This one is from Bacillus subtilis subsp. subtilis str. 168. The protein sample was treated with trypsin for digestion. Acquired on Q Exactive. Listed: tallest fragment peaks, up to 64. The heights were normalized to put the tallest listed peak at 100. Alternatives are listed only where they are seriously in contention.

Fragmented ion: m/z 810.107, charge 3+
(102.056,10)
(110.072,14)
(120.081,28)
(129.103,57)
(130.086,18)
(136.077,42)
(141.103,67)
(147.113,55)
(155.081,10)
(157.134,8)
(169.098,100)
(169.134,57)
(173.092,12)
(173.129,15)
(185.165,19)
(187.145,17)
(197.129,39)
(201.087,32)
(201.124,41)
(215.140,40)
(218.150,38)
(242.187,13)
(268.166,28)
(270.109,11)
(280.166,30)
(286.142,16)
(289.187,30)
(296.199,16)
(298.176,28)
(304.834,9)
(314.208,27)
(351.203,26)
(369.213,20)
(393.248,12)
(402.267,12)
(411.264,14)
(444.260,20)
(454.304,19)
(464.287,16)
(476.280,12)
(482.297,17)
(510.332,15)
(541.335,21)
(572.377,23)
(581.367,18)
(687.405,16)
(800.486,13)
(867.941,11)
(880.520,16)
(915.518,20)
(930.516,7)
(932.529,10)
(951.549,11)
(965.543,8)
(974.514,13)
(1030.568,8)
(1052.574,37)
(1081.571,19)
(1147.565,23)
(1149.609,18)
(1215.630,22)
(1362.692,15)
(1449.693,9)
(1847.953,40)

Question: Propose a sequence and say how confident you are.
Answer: APVTLVIGDLSFYHDLN(deam)GLLAAK
Assignment confidence: secure
Other possibilities: nothing close

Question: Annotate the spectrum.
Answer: 110.07: imm H; 120.08: imm F; 129.10: y1-H2O; 130.09: y1-NH3; 136.08: imm Y; 141.10: a2; 147.11: y1; 169.10: b2; 169.13: internal PV-CO; 187.15: internal TL-CO; 197.13: internal PV; 201.12: y2-NH3; 215.14: internal TL; 218.15: y2; 268.17: b3; 280.17: internal PVT-H2O; 286.14: internal IGD; 289.19: y3; 296.20: internal VTL-H2O; 298.18: internal PVT; 314.21: internal VTL; 351.20: b4-H2O; 369.21: b4; 402.27: y4; 411.26: internal PVTL; 454.30: a5; 464.29: b5-H2O; 482.30: b5; 510.33: internal PVTLV; 572.38: y6; 581.37: b6; 687.41: y7; 800.49: y8; 867.94: y16 2+; 915.52: y9; 1030.57: y19 2+; 1052.57: y10; 1215.63: y11; 1362.69: y12; 1847.95: y17

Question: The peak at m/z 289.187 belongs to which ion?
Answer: The ion y3 gives the peak at m/z 289.187; it corresponds to the last 3 residues (AAK), charge 1+.